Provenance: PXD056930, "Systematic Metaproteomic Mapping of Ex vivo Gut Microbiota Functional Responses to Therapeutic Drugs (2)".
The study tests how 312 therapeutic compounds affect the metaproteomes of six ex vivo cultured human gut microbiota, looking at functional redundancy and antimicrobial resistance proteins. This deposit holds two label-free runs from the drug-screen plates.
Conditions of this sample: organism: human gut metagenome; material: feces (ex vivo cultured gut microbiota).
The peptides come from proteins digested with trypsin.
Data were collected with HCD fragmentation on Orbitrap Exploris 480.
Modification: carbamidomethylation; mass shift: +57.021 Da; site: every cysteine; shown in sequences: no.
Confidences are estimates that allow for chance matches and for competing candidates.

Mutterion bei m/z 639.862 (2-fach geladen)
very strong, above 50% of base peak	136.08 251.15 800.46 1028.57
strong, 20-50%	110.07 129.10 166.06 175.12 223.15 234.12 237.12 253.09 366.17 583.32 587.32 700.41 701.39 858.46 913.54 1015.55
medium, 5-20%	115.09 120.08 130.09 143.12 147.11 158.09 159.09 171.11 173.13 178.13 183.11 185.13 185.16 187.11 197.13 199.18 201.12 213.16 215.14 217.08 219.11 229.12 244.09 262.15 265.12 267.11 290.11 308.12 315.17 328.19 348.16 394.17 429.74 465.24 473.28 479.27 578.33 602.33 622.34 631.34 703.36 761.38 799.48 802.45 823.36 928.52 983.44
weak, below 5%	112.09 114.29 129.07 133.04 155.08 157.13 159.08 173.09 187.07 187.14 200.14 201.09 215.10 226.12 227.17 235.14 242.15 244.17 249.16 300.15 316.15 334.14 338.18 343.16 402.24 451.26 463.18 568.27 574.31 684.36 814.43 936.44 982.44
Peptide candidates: {"LHDIVVEAGGLR": 0.99}
Mods: none
Cleavages seen: 9 of 11
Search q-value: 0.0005
Neutral mass: 1277.709 Da
Order not shown by the fragments: G9-L11
Matched peaks: 175.12 y1, 402.24 y4, 473.28 y5, 602.33 y6, 701.39 y7, 800.46 y8, 913.54 y9, 1028.57 y10, 583.32 y11++, 251.15 b2, 366.17 b3, 578.33 b5, 158.09 y1-NH3, 574.31 y11-H2O++, 348.16 b3-H2O, 223.15 a2, 338.18 a3, 300.15 int. VEA, 328.19 int. DIV, 465.24 int. HDIV, 110.07 immonium H, 112.09 immonium R-NH3